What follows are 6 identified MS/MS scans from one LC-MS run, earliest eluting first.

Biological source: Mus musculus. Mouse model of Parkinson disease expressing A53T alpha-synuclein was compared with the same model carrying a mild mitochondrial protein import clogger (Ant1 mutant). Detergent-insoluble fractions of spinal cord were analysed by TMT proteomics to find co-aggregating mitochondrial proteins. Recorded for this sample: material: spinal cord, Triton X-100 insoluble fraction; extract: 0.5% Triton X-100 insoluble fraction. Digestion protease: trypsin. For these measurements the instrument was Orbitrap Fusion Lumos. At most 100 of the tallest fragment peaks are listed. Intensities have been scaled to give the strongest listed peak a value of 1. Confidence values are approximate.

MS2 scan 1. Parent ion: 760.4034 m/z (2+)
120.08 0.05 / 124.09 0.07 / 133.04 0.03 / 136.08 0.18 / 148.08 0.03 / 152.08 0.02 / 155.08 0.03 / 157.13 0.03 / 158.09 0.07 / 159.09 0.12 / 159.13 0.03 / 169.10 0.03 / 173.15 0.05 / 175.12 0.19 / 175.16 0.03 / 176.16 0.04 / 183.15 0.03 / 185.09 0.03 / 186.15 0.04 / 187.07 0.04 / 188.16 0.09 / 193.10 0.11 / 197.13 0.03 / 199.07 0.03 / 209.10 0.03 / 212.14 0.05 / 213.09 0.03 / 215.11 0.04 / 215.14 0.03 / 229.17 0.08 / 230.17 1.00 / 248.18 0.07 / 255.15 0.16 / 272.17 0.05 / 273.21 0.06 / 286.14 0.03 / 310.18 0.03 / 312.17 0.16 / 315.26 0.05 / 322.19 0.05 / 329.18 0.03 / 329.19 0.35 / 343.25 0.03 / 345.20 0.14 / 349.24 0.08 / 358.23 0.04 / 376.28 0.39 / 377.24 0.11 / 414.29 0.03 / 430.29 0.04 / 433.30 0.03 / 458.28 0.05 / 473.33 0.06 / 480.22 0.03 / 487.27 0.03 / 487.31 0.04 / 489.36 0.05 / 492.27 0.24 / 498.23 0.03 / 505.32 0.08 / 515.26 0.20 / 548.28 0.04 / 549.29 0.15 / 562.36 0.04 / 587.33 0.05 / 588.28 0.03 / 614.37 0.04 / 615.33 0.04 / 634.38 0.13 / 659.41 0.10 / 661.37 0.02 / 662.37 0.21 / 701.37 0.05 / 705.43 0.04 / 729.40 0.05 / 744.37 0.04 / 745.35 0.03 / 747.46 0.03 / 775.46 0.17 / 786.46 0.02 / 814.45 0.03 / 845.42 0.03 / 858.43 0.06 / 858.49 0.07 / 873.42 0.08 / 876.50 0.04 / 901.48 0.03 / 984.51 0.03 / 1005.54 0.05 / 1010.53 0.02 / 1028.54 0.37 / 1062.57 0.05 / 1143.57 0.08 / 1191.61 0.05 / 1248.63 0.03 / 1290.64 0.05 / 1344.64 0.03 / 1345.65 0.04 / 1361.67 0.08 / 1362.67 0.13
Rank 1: [TMT6plex]-FDGILTEGEGPR
Estimated probability: 0.99
Other candidates: none close
Mods: a TMT 6/10/11-plex tag on the N-terminus
Intensity explained: 53%
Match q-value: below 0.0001
Species: Mus musculus
Fragment assignments:
120.08	imm(F)
158.09	y1-NH3
175.12	y1
230.17	cleaved tag
255.15	y2-NH3
272.17	y2
286.14	int(DGI)
312.17	y3-NH3
329.19	y3
349.24	a1
377.24	b1
492.27	b2
498.23	y5-NH3
515.26	y5
549.29	b3
634.38	a4
662.37	b4
745.35	y7
747.46	a5
775.46	b5
858.43	y8
858.49	b6-H2O
876.50	b6
1005.54	b7
1010.53	y10-H2O
1028.54	y10
1062.57	b8
1143.57	y11
1191.61	b9
1248.63	b10
Likely interfering peptide: [TMT6plex]-DLEGGISELK[TMT6plex]/2 at m/z 759.95, with y1 376.28, b2 458.28, y2 489.36, b3 587.33, b5 701.37, y4 705.43, b6 814.45, b7 901.48

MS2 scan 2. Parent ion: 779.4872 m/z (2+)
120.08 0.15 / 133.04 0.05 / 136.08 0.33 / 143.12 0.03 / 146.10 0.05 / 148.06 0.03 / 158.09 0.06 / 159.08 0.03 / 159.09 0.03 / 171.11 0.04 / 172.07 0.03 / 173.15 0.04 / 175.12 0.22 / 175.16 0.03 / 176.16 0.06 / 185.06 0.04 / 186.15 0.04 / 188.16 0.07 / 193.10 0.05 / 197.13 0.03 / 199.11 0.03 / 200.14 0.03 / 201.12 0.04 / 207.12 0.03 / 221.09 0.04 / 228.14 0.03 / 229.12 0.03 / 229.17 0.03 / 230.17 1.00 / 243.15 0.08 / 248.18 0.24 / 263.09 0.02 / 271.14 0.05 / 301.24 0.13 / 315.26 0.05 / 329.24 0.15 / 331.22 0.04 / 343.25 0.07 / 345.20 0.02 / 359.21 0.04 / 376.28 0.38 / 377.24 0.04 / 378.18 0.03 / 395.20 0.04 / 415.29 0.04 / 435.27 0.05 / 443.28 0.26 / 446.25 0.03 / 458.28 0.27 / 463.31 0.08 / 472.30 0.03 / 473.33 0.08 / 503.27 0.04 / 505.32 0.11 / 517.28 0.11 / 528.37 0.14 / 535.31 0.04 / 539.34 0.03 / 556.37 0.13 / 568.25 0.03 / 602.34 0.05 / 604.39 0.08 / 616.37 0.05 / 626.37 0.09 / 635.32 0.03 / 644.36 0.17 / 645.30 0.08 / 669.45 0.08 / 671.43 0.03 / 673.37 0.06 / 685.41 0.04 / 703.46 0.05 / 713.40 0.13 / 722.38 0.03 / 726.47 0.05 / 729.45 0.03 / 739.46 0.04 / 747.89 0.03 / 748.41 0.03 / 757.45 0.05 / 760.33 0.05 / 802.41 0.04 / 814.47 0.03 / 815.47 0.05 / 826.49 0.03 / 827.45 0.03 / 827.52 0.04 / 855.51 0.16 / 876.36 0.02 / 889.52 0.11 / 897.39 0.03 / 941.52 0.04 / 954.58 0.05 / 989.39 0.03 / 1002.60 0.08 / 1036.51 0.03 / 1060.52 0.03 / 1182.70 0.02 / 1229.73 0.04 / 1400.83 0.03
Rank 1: [TMT6plex]-VNILGEVVEK[TMT6plex]
Estimated probability: 0.99
Other candidates: none close
Mods: a TMT 6/10/11-plex tag on the N-terminus and a TMT 6/10/11-plex tag on K10
Intensity explained: 42%
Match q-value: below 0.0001
Species: Mus musculus
Fragment assignments:
230.17	cleaved tag
301.24	a1
329.24	b1
376.28	y1
415.29	a2
443.28	b2
505.32	y2
528.37	a3
539.34	b3-NH3
556.37	b3
604.39	y3
669.45	b4
703.46	y4
726.47	b5
815.47	y5-NH3
827.52	a6
855.51	b6
889.52	y6
954.58	b7
1002.60	y7
1182.70	b9
1229.73	y9
Likely interfering peptide: [TMT6plex]-DTAPVLDSDGSYFIYSK[TMT6plex]/3 at m/z 779.41, with b2 446.25, y2 463.31, b3 517.28, y3 626.37, b5 713.40, y4 739.46, b6 826.49, b7 941.52

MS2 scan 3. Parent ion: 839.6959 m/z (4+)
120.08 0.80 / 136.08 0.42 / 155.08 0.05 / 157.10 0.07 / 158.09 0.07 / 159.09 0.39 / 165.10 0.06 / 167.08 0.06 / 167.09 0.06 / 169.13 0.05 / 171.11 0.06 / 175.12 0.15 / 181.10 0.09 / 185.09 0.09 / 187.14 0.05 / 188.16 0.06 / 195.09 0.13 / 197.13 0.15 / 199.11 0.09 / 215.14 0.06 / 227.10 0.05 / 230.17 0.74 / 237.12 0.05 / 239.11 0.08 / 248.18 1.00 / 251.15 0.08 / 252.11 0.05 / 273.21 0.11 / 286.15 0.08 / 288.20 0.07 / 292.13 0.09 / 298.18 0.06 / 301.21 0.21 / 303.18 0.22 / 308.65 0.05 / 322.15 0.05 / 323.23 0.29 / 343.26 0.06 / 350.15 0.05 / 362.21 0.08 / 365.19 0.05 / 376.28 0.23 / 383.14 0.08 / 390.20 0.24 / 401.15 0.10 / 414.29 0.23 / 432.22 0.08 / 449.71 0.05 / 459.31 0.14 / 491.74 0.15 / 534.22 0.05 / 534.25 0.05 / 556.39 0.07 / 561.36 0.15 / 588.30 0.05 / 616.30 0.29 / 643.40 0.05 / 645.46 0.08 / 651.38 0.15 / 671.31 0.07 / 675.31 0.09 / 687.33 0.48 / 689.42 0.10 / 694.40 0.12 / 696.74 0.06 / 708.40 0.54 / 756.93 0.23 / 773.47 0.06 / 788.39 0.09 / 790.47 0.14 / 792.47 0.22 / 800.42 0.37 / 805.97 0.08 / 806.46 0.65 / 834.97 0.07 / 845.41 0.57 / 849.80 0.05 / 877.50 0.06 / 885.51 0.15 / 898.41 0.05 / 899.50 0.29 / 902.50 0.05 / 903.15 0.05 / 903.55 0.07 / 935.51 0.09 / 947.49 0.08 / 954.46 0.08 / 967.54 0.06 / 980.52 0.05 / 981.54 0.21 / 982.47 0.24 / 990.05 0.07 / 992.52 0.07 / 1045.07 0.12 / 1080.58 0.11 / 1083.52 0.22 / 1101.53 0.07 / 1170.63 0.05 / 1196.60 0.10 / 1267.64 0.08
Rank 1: [TMT6plex]-AIFQTIQNRNPVWYQALTHGLNEEQR
Estimated probability: 0.99
Other candidates: none close
Mods: a TMT 6/10/11-plex tag on the N-terminus
Intensity explained: 56%
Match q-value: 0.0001
Species: Mus musculus
Fragment assignments:
120.08	imm(F)
136.08	imm(Y)
158.09	y1-NH3
159.09	imm(W)
167.09	int(HG-CO)
169.13	int(PV-CO)
171.11	int(GL)
175.12	y1
187.14	int(TI-CO)
195.09	int(HG)
197.13	int(PV)
215.14	int(TI)
230.17	cleaved tag
239.11	int(TH)
273.21	a1
286.15	y2-NH3
292.13	int(YQ)
301.21	b1
303.18	y2
322.15	int(WY-CO)
350.15	int(WY)
414.29	b2
432.22	y3
491.74	y8^2+
561.36	b3
651.38	b9^2+
675.31	y5
689.42	b4
708.40	b10^2+
756.93	b11^2+
788.39	y6
790.47	b5
806.46	b12^2+
845.41	y7
899.50	b13^2+
903.55	b6
982.47	y8
1045.07	b15^2+
1080.58	b16^2+
1083.52	y9
1196.60	y10
1267.64	y11

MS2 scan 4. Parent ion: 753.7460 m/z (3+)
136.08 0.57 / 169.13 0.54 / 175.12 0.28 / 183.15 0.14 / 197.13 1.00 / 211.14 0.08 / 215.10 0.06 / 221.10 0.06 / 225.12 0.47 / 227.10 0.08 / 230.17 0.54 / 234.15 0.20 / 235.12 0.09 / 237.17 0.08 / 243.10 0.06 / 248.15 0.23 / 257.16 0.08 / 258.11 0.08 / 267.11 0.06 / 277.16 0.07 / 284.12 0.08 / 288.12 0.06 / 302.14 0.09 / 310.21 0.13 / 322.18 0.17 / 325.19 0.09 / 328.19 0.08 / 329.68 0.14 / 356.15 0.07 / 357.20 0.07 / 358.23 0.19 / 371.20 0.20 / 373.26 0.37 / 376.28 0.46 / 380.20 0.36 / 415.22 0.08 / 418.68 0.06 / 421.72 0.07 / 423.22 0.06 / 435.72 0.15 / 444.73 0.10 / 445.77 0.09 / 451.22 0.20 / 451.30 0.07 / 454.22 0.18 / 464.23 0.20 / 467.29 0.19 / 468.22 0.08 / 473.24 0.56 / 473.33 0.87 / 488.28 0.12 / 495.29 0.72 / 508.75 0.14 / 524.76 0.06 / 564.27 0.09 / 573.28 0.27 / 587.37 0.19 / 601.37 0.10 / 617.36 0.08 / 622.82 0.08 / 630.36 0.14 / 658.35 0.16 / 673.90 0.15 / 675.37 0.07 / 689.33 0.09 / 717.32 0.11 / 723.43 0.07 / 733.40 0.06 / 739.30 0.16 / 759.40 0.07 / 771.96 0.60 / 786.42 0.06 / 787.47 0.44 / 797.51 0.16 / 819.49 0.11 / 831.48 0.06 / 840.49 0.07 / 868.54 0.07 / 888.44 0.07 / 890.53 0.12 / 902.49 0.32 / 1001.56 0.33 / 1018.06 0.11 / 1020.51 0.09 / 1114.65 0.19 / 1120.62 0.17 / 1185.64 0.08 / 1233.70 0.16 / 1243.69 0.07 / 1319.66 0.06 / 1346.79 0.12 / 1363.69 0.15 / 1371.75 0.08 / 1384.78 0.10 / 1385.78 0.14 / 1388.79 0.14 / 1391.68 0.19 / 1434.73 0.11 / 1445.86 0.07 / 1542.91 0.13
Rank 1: [Acetyl]-GDNTSPISVILVSSGSRGNK[TMT6plex]
Estimated probability: 0.90
Other candidates: none close
Mods: acetylation on the N-terminus and a TMT 6/10/11-plex tag on K20
Intensity explained: 10%
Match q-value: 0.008
Species: Mus musculus
Fragment assignments:
230.17	cleaved tag
376.28	y1
617.36	y10^2+
673.90	y11^2+
723.43	y12^2+
1120.62	y9
1233.70	y10
1346.79	y11
1445.86	y12

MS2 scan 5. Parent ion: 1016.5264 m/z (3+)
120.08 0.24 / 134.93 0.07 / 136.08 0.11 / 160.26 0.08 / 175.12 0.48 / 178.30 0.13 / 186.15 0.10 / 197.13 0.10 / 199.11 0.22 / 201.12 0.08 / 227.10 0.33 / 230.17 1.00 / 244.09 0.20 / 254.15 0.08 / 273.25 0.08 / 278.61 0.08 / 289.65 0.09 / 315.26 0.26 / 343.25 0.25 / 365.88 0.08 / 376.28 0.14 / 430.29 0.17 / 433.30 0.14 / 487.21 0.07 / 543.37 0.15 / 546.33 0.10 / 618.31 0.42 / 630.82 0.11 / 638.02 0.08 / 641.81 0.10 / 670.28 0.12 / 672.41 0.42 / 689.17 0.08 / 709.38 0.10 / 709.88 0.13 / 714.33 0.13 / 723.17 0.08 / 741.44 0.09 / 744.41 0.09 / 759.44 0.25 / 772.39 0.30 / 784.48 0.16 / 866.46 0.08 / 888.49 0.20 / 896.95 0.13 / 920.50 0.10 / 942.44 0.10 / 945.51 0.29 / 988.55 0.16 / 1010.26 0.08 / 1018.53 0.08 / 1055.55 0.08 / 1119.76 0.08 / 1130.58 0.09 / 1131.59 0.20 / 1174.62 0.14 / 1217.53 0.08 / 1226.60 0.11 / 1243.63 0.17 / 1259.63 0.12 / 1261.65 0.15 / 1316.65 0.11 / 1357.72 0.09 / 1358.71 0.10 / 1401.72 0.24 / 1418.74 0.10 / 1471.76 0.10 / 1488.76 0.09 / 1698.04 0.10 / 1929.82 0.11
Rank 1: [TMT6plex]-LSLESEGANEGATAAPELSALEEAFRR
Estimated probability: 0.99
Other candidates: none close
Mods: a TMT 6/10/11-plex tag on the N-terminus
Intensity explained: 43%
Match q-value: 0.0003
Species: Mus musculus
Fragment assignments:
120.08	imm(F)
175.12	y1
230.17	cleaved tag
315.26	a1
343.25	b1
430.29	b2
543.37	b3
672.41	b4
709.38	y12^2+
709.88	y12^2+ isotope
741.44	b5-H2O
759.44	b5
866.46	y16^2+
888.49	b6
920.50	y7
945.51	b7
1130.58	b9
1174.62	y10-NH3
1259.63	b10
1316.65	b11
1471.76	y13-NH3

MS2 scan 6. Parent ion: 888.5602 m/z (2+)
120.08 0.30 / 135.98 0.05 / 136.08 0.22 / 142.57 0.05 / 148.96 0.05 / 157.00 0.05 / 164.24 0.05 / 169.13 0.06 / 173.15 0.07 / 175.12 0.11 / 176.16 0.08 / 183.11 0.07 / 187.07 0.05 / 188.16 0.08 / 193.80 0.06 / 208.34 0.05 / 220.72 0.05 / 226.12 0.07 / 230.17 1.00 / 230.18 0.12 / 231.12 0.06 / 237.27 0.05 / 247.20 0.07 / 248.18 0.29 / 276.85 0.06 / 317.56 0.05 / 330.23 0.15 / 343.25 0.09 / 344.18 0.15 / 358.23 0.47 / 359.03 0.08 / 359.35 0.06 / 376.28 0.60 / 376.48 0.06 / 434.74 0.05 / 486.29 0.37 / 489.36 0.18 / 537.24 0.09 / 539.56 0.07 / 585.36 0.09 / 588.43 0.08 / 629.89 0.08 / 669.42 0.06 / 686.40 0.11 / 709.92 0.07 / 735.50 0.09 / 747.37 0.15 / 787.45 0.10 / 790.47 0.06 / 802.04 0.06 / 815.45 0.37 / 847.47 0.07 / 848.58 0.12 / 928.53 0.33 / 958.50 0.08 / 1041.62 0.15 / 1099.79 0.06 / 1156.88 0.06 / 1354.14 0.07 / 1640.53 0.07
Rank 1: [TMT6plex]-QQVTEIIFVLK[TMT6plex]
Estimated probability: 0.99
Other candidates: none close
Mods: a TMT 6/10/11-plex tag on the N-terminus and a TMT 6/10/11-plex tag on K11
Intensity explained: 59%
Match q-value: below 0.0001
Species: Mus musculus
Fragment assignments:
120.08	imm(F)
230.17	cleaved tag
330.23	a1
344.18	int(TEI)
358.23	b1
376.28	y1
486.29	b2
489.36	y2
585.36	b3
588.43	y3
686.40	b4
735.50	y4
787.45	a5
815.45	b5
848.58	y5
928.53	b6
1041.62	b7